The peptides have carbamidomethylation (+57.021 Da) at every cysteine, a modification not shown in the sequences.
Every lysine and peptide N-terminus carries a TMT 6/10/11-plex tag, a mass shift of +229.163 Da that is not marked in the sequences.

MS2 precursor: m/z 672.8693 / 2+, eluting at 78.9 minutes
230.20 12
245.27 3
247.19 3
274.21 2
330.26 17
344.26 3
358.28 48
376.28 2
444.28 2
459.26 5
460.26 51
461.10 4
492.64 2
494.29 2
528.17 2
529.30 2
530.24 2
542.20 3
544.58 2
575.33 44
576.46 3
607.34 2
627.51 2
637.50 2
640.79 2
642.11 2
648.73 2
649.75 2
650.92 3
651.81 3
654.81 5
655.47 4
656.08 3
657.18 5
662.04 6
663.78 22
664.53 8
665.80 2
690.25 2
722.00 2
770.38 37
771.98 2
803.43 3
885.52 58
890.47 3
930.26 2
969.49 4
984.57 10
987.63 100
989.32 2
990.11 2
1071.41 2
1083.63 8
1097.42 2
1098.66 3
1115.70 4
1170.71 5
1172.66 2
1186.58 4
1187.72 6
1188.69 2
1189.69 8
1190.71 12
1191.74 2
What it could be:
* QPSLDDVVSR, 99%
Mods: only the fixed ones
Formula: C54[13C]4H98N15[15N]O20
Calculated monoisotopic mass: 1343.7248 Da
Matched intensity: 75%
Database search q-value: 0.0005
Neutral mass: 1343.724 Da
What each peak is: 460.26 -> y4, 575.33 -> y5, 803.43 -> y7, 890.47 -> y8, 987.63 -> y9, 494.29 -> y9^2, 358.28 -> b1, 655.47 -> b4, 770.38 -> b5, 885.52 -> b6, 984.57 -> b7, 1083.63 -> b8, 1170.71 -> b9, 245.27 -> y2-NH3, 344.26 -> y3-NH3, 969.49 -> y9-H2O, 637.50 -> b4-H2O, 330.26 -> a1, 663.78 -> p-H2O^2, 461.10 -> y4+i, 576.46 -> y5+i

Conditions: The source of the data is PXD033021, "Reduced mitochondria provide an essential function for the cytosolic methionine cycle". Taxonomy: Paratrimastix pyriformis. The sample: material: cells; tmt channels: differential centrifugation subcellular fractions (LOPIT). Protease used: trypsin. The instrument in this experiment was Orbitrap Fusion; ions were fragmented by CID. Fragment masses are of low resolution, good to about 0.5 m/z.